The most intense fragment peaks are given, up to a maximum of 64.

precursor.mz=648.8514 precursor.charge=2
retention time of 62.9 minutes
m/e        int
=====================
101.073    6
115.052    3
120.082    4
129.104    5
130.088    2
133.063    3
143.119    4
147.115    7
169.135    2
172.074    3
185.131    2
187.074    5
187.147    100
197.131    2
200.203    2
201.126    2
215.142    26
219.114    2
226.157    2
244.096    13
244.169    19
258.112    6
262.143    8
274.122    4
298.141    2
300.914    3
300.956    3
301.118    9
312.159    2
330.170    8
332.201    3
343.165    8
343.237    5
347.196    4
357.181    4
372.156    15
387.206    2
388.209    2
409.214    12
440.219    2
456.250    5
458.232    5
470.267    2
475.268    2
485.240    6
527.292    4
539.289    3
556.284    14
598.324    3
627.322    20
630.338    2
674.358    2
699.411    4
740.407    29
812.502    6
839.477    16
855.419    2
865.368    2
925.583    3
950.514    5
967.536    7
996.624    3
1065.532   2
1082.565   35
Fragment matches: [(101.073, "Q immonium"), (120.082, "F immonium"), (129.104, "y1-H2O"), (130.088, "y1-NH3"), (147.115, "y1"), (185.131, "internal IA"), (187.147, "a2"), (197.131, "b2-H2O"), (215.142, "b2"), (219.114, "internal AF"), (244.096, "internal DQ"), (262.143, "y2"), (312.159, "b3-H2O"), (330.170, "b3"), (332.201, "internal IAF"), (343.165, "internal DQV"), (357.181, "internal LDQ"), (409.214, "y3"), (440.219, "b4-H2O"), (456.250, "internal LDQV"), (458.232, "b4"), (475.268, "y8-H2O++"), (539.289, "b5-H2O"), (556.284, "y4"), (598.324, "y10++"), (627.322, "y5"), (740.407, "y6"), (839.477, "y7"), (950.514, "y8-NH3"), (967.536, "y8"), (1065.532, "y9-NH3"), (1082.565, "y9")]
Peptide: TLDQVIAFFDK
Certainty: near certain
Elemental formula: C61H93N13O18
Monoisotopic mass: 1295.6762 Da
Precursor mass error: +9.3 ppm
Bonds covered: 10 of 10
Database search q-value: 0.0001
Precursor neutral mass: 1295.688 Da
Residues the ladder does not order: none

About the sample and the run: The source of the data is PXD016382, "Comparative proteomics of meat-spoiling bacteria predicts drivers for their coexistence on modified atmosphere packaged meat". The sample: material: bacterial cells; medium: meat simulation medium; time: exponential growth phase. The protein sample was treated with trypsin for digestion. MS2 spectra: HCD, acquired on Q Exactive HF-X.